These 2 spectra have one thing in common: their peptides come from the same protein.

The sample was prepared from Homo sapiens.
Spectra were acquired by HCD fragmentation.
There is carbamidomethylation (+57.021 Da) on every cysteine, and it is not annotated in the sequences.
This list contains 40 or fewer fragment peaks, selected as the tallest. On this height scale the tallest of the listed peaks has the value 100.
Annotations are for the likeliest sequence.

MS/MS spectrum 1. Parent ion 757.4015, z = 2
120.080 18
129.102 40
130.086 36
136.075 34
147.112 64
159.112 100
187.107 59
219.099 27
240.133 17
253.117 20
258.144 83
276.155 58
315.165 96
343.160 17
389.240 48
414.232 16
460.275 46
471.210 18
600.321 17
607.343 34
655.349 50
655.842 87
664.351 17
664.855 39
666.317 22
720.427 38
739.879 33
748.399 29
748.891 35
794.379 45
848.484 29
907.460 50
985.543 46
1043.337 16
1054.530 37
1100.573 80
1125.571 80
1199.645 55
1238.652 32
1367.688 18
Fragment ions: 147.112 -> y1 +K | 276.155 -> y2 +E | 389.240 -> y3 +L | 460.275 -> y4 +A | 607.343 -> y5 +F | 720.427 -> y6 +L | 848.484 -> y7 +Q | 985.543 -> y8 +H | 1100.573 -> y9 +D | 1199.645 -> y10 +V | 600.321 -> y10++ | 664.351 -> y11++ +Q | 187.107 -> b2 +SV | 315.165 -> b3 +Q | 414.232 -> b4 +V | 666.317 -> b6 +DH | 794.379 -> b7 +Q | 907.460 -> b8 +L | 1054.530 -> b9 +F | 1125.571 -> b10 +A | 1238.652 -> b11 +L | 1367.688 -> b12 +E | 129.102 -> y1-H2O | 130.086 -> y1-NH3 | 258.144 -> y2-H2O | 655.349 -> y11-H2O++ | 655.842 -> y11-NH3++ | 159.112 -> a2 | 748.399 -> precursor-H2O++ | 748.891 -> precursor-NH3++ | 343.160 -> internal-QVD | 120.080 -> Imm-F
Suggested sequence: SVQVDHQLFALEK
Probability correct: 0.99

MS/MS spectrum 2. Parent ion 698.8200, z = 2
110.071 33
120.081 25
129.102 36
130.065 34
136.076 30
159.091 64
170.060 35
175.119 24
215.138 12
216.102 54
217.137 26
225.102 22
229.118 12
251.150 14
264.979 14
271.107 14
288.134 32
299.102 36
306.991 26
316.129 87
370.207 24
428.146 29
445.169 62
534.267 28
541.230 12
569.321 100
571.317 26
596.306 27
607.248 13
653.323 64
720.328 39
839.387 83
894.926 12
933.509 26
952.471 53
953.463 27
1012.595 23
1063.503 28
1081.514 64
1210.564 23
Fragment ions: 370.207 -> y3 +HLT | 596.306 -> y5 +PE | 653.323 -> y6 +G | 839.387 -> y8 +GE | 952.471 -> y9 +L | 1081.514 -> y10 +E | 1210.564 -> y11 +E | 316.129 -> b2 +WE | 445.169 -> b3 +E | 215.138 -> y2-H2O | 1063.503 -> y10-H2O | 288.134 -> a2 | 251.150 -> internal-HL | 110.071 -> Imm-H | 159.091 -> Imm-W
Suggested sequence: WEELGEGPEHLT
Probability correct: 0.99

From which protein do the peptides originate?
KICSTOR complex protein ITFG2 (ITFG2, Q969R8).

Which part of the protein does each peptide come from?
WEELGEGPEHLT (157-168), SVQVDHQLFALEK (300-312).

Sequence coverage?
Coverage: 25 of 447 residues, 6%.